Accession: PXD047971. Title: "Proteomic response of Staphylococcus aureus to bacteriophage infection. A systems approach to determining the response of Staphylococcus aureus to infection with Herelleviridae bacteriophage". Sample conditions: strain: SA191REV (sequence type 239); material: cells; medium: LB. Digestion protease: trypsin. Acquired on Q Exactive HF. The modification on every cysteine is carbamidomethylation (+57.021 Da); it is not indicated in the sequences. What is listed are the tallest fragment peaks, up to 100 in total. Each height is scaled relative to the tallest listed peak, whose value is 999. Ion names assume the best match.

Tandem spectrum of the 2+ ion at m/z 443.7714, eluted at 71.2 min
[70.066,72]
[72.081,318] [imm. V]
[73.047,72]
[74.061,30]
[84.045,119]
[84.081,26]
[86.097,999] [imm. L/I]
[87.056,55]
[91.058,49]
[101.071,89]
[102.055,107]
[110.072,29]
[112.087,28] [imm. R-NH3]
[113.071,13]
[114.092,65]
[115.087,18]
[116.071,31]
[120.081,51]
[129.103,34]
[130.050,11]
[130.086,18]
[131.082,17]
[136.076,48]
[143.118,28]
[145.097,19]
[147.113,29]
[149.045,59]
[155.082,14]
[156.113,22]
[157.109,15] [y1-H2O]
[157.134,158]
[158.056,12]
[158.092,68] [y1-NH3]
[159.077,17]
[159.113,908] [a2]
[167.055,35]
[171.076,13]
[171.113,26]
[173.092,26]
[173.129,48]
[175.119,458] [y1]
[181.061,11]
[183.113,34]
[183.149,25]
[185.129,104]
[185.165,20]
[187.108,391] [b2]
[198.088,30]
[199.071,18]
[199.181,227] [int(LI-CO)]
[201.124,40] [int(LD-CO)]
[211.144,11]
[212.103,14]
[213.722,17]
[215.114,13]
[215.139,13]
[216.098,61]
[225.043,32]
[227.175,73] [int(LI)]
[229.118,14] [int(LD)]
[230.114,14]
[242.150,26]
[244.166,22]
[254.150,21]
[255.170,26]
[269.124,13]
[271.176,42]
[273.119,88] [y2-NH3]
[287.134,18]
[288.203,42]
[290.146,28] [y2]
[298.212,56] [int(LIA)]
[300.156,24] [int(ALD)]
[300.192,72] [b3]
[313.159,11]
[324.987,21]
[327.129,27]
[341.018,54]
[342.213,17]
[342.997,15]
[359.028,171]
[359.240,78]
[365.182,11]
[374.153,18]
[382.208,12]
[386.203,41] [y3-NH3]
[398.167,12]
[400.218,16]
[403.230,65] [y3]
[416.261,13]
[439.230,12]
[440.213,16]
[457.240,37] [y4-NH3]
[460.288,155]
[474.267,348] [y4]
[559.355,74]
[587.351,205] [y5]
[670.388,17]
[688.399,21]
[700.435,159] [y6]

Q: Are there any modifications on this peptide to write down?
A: None to report.

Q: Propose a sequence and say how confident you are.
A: SVLIALDR (0.99)
Likely also present: ALQSAGLEVTAIR, charge 3, m/z 443.59; its peaks: b2 = 185.129 | y2 = 288.203 | y3 = 359.240 | b4 = 400.218 | y4 = 460.288 | y5 = 559.355 | y6 = 688.399